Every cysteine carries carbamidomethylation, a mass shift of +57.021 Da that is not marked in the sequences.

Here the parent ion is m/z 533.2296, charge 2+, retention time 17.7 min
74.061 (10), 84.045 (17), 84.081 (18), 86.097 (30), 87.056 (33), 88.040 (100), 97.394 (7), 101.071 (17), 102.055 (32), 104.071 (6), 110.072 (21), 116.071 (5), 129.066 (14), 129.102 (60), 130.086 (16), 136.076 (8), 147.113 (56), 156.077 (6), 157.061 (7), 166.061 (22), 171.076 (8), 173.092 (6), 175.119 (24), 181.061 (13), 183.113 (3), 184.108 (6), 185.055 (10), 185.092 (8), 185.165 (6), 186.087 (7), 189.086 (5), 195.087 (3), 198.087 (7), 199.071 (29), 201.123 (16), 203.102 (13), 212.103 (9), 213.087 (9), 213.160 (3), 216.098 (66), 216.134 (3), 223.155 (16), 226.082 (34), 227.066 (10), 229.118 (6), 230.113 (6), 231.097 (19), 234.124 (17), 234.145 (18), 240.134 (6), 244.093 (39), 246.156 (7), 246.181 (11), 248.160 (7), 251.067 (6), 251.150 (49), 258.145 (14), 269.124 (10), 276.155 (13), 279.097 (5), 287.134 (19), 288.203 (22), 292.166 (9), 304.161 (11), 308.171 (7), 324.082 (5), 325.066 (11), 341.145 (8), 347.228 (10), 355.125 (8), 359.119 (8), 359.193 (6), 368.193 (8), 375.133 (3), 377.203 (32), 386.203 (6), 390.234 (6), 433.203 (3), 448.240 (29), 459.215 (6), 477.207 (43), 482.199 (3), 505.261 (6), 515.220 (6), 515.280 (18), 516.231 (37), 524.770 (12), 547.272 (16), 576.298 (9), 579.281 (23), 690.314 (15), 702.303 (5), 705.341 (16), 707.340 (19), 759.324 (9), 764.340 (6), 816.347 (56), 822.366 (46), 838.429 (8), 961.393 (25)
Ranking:
* NEDQMATEK 0.99
Chemical formula: C41H68N12O19S; Precursor error: +0.2 ppm; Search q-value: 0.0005; Protein match: Transaldolase (PLOB_00024972, A0ABN8MVQ3); Protein's organism: Porites lobata; Order not shown by the fragments: N1-E2
Annotated peaks: y(1) +K = 147.113 | y(2) +E = 276.155 | y(3) +T = 377.203 | y(4) +A = 448.240 | y(5) +M = 579.281 | y(6) +Q = 707.340 | y(7) +D = 822.366 | b(2) +NE = 244.093 | b(3) +D = 359.119 | y(1)-18 = 129.102 | y(1)-17 = 130.086 | y(2)-18 = 258.145 | y(3)-18 = 359.193 | y(6)-17 = 690.314 | b(2)-18 = 226.082 | b(2)-17 = 227.066 | a(1) = 87.056 | a(2) = 216.098 | DQM internal = 375.133 | imm(T) = 74.061 | imm(E-18) = 84.045 | imm(K-17) = 84.081 | imm(D) = 88.040 | imm(Q) = 101.071 | imm(E) = 102.055

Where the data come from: The analysed material came from Porites lobata. Reciprocal transplant experiment with lobe coral colonies from a polluted nearshore site and a less polluted offshore site, testing whether the populations are locally adapted. Fragments of three colonies per population were back- or cross-transplanted for 30 days (4 origin-by-site treatments) and the coral host proteome was compared. Conditions of this sample: material: coral fragment; extract: host S9 post-mitochondrial protein fraction, tryptic digest. Cleavage enzyme: trypsin. Fragment spectra were generated by HCD and measured on Q Exactive.